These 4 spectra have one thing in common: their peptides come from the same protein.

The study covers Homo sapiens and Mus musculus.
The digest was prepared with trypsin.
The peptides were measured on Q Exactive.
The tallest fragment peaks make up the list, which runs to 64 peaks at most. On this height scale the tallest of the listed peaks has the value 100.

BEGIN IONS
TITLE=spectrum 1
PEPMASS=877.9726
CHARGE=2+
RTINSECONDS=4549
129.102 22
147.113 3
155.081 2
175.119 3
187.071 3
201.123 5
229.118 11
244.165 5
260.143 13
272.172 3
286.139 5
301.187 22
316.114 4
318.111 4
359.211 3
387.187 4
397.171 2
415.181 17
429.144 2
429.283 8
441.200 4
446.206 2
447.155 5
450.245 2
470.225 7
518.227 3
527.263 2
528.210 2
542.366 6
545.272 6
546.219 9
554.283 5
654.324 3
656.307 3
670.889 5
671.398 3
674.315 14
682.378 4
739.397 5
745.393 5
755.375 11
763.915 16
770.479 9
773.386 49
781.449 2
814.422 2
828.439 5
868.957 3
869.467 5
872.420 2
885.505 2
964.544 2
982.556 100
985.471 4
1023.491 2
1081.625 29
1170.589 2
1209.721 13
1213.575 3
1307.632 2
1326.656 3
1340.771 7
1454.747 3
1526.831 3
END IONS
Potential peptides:
* VEGEMKVPDVEIKGPK, probability 99%
Peak annotations:
y(1)-H2O	129.102
y(1)	147.113
int(GP)	155.081
int(EG)	187.071
a(2)	201.123
b(2)	229.118
y(2)	244.165
int(MK)	260.143
b(3)	286.139
y(3)	301.187
int(EGE)	316.114
int(GEM)	318.111
int(MKV)	359.211
a(4)	387.187
b(4)-H2O	397.171
b(4)	415.181
y(4)	429.283
int(PDVE)	441.200
int(GEMK)	446.206
int(EGEM)	447.155
a(5)	518.227
b(5)-H2O	528.210
y(5)	542.366
b(5)	546.219
int(PDVEI)	554.283
b(6)-H2O	656.307
y(12)++	670.889
b(6)	674.315
int(PDVEIK)	682.378
a(7)	745.393
b(7)-H2O	755.375
y(14)++	763.915
y(7)	770.479
b(7)	773.386
y(15)++	828.439
precursor-H2O++	868.957
precursor-NH3++	869.467
y(8)	885.505
y(9)-H2O	964.544
y(9)	982.556
b(9)	985.471
y(10)	1081.625
y(11)	1209.721
b(11)	1213.575
b(12)	1326.656
y(12)	1340.771
b(13)	1454.747
y(14)	1526.831

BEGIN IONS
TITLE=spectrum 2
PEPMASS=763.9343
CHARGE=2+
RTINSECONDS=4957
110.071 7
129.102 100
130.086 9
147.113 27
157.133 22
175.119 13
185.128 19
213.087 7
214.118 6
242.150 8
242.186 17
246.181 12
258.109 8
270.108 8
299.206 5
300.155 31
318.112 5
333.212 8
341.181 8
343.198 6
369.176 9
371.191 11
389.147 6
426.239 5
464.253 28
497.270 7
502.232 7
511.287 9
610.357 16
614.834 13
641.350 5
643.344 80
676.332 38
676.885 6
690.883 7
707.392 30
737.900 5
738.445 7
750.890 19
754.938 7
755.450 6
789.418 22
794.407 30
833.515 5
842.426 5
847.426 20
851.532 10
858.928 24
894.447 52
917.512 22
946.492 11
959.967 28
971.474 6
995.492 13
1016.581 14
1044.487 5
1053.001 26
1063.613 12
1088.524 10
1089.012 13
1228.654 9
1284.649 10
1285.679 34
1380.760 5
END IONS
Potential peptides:
* LKGPDVKLPDMSVK, probability 99%
Peak annotations:
y(1)-H2O	129.102
y(1)-NH3	130.086
y(1)	147.113
int(PD)	213.087
b(2)	242.186
y(2)	246.181
int(GPD)	270.108
b(3)	299.206
y(3)	333.212
int(DVK)	343.198
int(GPDV)	369.176
y(4)	464.253
b(5)	511.287
b(6)	610.357
y(11)++	614.834
b(12)++	641.350
y(12)++	643.344
y(6)	676.332
b(13)++	690.883
y(13)++	707.392
b(7)	738.445
y(7)	789.418
b(8)-H2O	833.515
b(8)	851.532
y(8)	917.512
y(9)	1016.581
b(10)	1063.613
y(11)	1228.654
y(12)	1285.679
b(13)	1380.760

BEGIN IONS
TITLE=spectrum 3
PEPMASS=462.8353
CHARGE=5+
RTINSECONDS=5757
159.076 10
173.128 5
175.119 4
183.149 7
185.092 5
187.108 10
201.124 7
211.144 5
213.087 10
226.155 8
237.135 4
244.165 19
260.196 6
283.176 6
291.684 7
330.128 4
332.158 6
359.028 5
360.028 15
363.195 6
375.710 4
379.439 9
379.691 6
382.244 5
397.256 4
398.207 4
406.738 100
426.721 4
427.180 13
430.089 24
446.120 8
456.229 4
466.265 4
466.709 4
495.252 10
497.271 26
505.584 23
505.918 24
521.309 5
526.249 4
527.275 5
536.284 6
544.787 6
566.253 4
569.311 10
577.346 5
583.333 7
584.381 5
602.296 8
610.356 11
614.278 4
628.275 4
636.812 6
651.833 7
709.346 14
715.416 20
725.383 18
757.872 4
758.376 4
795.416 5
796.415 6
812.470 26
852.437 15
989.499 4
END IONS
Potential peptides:
* GPKVDIDAPDVDVHGPDWHLK, probability 99%
Peak annotations:
y(2)	260.196
b(3)	283.176
int(DVD)	330.128
b(7)++	363.195
b(4)	382.244
y(3)	397.256
y(6)++	398.207
y(7)++	426.721
int(PDVD)	427.180
y(8)++	495.252
b(5)	497.271
y(13)+++	505.584
b(15)+++	505.918
int(PDVDV)	526.249
y(9)++	544.787
y(4)	583.333
y(10)++	602.296
b(6)	610.356
y(11)++	651.833
y(12)++	709.346
b(7)	725.383
y(13)++	757.872
b(15)++	758.376
y(6)	795.416
b(8)	796.415
y(7)	852.437
y(8)	989.499

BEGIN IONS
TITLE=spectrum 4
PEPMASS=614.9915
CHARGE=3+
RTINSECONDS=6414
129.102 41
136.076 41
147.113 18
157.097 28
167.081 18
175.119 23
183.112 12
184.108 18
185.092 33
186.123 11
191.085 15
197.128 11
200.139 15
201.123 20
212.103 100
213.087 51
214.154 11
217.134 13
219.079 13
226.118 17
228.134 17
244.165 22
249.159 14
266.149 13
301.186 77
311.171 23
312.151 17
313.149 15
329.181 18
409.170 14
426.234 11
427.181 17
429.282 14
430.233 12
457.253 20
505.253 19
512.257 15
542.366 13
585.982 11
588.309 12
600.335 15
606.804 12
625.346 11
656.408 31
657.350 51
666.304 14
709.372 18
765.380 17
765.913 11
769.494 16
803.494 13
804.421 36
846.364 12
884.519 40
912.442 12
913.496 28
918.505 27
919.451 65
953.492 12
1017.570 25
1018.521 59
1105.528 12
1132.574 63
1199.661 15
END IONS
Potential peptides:
* SPQISMSDIDLNLKGPK, probability 99%
Peak annotations:
y(1)-H2O	129.102
y(1)	147.113
a(2)	157.097
b(2)-H2O	167.081
b(2)	185.092
y(2)	244.165
y(3)	301.186
int(QIS-H2O)	311.171
b(3)	313.149
int(QIS)	329.181
b(4)	426.234
y(4)	429.282
y(5)	542.366
y(16)+++	585.982
y(11)++	600.335
y(6)	656.408
y(13)++	709.372
y(14)++	765.913
y(7)	769.494
b(8)	846.364
y(8)	884.519
y(11)	1199.661

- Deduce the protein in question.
  Neuroblast differentiation-associated protein AHNAK (AHNAK, Q09666, Homo sapiens).